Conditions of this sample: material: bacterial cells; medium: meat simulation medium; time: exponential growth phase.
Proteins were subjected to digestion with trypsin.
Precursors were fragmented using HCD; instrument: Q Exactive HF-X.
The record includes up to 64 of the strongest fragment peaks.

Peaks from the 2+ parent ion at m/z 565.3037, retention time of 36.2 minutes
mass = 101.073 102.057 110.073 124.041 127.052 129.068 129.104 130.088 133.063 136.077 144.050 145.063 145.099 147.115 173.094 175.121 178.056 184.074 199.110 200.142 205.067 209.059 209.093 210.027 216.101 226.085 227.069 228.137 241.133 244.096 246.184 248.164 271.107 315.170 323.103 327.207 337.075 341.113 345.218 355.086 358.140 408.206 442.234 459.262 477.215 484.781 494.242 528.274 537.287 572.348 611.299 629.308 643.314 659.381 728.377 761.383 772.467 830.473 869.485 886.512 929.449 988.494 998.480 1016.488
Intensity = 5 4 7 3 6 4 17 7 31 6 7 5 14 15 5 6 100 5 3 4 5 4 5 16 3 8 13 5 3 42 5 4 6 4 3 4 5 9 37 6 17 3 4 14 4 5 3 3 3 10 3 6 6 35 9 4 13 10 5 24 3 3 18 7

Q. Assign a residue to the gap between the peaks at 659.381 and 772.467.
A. Peak-to-peak difference 113.086; matches leucine or isoleucine (L/I), residue mass 113.084.

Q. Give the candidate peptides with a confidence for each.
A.
#1 DQNLSLNPTK	very strong, 99%

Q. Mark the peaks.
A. 101.073 imm(Q), 129.104 y1-18, 130.088 y1-17, 147.115 y1, 199.110 internal PT, 200.142 internal NL-28, 216.101 a2, 226.085 b2-18, 227.069 b2-17, 228.137 internal NL, 244.096 b2, 248.164 y2, 315.170 internal NLS, 327.207 y3-18, 341.113 b3-17, 345.218 y3, 358.140 b3, 442.234 y4-17, 459.262 y4, 572.348 y5, 659.381 y6, 772.467 y7, 869.485 y8-17, 886.512 y8

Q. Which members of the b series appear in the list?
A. b2 and b3.